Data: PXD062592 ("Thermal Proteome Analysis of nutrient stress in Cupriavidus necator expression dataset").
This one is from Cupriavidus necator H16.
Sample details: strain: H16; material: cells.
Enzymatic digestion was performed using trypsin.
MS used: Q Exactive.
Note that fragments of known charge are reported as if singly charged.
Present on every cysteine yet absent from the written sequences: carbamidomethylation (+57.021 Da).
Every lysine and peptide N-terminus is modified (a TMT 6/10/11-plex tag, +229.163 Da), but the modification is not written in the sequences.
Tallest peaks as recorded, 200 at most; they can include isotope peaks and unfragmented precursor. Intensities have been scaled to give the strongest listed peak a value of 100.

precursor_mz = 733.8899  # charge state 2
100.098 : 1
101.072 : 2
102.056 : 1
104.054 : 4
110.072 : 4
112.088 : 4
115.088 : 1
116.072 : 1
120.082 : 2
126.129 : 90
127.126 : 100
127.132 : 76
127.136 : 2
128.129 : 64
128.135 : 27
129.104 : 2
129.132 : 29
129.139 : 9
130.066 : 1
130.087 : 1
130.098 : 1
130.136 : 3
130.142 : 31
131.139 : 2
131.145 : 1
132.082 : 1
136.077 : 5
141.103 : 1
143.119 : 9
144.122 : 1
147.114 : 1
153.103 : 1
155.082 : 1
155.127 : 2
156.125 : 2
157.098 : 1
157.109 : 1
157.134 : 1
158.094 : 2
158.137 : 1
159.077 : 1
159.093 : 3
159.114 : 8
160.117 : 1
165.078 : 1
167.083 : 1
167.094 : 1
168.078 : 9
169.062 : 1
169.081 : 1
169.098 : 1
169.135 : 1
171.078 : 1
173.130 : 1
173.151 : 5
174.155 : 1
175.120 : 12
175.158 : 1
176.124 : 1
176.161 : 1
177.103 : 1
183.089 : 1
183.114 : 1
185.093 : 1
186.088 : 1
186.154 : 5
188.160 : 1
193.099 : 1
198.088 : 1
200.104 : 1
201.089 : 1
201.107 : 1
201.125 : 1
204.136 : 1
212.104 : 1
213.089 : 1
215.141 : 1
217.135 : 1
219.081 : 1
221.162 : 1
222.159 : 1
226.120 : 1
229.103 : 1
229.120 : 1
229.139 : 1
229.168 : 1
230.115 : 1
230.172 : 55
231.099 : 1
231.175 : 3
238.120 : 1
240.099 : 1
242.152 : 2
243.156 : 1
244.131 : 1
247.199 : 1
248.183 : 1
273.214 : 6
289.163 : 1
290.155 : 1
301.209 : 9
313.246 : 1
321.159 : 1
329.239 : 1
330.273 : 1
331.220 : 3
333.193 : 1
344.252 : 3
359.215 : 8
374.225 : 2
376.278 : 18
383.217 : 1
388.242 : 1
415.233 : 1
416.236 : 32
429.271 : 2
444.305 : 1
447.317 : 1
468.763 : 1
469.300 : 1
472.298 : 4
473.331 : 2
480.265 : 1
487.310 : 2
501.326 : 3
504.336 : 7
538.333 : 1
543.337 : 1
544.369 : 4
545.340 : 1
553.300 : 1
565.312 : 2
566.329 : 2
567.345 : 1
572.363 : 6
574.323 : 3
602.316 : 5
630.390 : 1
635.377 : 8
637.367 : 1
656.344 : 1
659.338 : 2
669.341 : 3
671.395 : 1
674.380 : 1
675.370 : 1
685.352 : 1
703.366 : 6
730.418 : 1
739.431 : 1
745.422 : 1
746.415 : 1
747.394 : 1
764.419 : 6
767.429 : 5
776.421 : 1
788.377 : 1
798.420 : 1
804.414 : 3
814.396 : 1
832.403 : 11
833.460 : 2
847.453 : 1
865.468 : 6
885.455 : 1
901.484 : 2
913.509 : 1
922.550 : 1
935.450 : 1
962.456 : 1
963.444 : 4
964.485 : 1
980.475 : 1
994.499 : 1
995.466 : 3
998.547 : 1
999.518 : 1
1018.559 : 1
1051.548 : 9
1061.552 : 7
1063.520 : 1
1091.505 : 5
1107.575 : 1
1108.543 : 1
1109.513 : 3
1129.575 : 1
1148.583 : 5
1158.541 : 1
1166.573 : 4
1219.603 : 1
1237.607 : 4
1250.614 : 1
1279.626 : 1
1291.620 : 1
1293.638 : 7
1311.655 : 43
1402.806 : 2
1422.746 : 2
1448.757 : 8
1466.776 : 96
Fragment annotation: 376.278 y1 +K, 504.336 y2 +Q, 635.377 y3 +M, 764.419 y4 +Q[Deamidated], 865.468 y5 +T, 1051.548 y6 +W, 1166.573 y7 +D, 301.209 b1 +A, 416.236 b2 +D, 602.316 b3 +W, 703.366 b4 +T, 832.403 b5 +Q[Deamidated], 963.444 b6 +M, 1091.505 b7 +Q, 487.310 y2-NH3, 747.394 y4-NH3, 847.453 y5-H2O, 685.352 b4-H2O, 814.396 b5-H2O, 273.214 a1, 388.242 a2, 574.323 a3, 675.370 a4, 804.414 a5, 935.450 a6, 1466.776 p, 101.072 imm. Q, 104.054 imm. M, 159.093 imm. W, 230.172 cleaved tag, 126.129 reporter, 127.126 reporter, 127.132 reporter, 127.136 reporter, 128.129 reporter, 128.135 reporter, 129.132 reporter, 129.139 reporter, 130.136 reporter, 130.142 reporter, 131.139 reporter, 131.145 reporter, 231.175 cleaved tag 13C
Peptide matches:
- ADWTQ[Deamidated]MQK | very strong
Mods: deamidation on Q5 | Calculated monoisotopic mass: 1465.7641 Da | Error: +0.8 ppm | Intensity explained: 71% | Cleavages seen: 7 of 7 | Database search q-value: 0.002 | Source protein: Glutamine synthetase (glnA1, Q0K990) | Position in protein: 235-242 | Precursor neutral mass: 1465.765 Da | Order not fixed by the main ion series: none